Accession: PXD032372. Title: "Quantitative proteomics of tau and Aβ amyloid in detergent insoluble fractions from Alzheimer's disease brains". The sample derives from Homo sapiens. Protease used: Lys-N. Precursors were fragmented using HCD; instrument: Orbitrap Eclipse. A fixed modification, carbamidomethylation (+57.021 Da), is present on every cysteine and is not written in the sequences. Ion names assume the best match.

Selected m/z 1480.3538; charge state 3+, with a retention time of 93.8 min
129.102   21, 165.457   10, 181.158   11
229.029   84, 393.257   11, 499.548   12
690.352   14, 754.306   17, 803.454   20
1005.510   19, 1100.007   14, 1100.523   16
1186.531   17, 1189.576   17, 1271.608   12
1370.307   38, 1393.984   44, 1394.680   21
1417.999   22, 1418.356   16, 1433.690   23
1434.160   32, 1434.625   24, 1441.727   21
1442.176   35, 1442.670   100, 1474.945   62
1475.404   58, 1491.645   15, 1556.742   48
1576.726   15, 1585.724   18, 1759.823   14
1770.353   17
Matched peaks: y_21++ (1189.576), y_26++ (1442.176), b_5 (690.352), b_6 (803.454), b_8 (1005.510), b_10 (1271.608), b_12 (1441.727), b_13 (1556.742), b_19++ (1100.007), y_26++ isotope (1442.670)
Rank 1: KFWEVISDEHGIDPTGSYHGDSDLQLERINVYYNEAAGN (prob. 60%) / none of these (prob. 40%)
Precursor neutral mass: 4438.040 Da